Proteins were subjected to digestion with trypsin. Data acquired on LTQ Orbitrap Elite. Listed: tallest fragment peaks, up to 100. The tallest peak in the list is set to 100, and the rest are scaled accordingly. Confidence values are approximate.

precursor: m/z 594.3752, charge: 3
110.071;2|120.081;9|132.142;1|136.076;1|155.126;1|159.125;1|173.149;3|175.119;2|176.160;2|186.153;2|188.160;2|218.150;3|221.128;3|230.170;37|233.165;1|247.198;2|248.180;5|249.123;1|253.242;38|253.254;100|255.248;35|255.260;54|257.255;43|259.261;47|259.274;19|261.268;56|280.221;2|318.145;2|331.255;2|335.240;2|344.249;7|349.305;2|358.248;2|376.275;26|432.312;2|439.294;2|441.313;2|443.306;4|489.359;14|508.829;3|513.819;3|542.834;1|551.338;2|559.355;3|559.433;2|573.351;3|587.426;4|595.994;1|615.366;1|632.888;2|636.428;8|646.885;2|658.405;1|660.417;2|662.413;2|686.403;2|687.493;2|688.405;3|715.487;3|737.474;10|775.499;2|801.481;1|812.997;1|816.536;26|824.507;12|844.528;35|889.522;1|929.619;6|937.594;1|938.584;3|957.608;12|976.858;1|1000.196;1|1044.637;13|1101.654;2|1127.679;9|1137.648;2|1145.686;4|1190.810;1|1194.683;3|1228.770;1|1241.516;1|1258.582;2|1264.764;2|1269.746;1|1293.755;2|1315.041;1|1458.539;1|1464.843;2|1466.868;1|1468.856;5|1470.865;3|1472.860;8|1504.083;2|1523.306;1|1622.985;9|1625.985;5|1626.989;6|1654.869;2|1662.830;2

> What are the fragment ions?
y1 +K(tmt) (376.275), y2 +I (489.359), y3 +F (636.428), y4 +T (737.474), y5 +S (824.507), y6 +I (937.594), y9 +GAE (1194.683), b1 +(tmt)-K(tmt) (587.426), b3 +GA (715.487), b3++ (358.248), b4 +E (844.528), b5 +I (957.608), b6 +S (1044.637), b7 +T (1145.686), b7++ (573.351), b8++ +F (646.885), b6-H2O++ (513.819), b7-H2O (1127.679), a1 (559.433), a3 (687.493), a4 (816.536), a5 (929.619), imm F (120.081), cleaved tag (230.170)

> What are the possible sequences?
(tmt)-K(tmt)GAEISTFIK(tmt) [99%]

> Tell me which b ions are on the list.
b1, b3, b4, b5, b6, b7 and b8.

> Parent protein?
Actin-like protein 6B (MGAL_10B069626, A0A8B6DXA6), residues 79 to 88.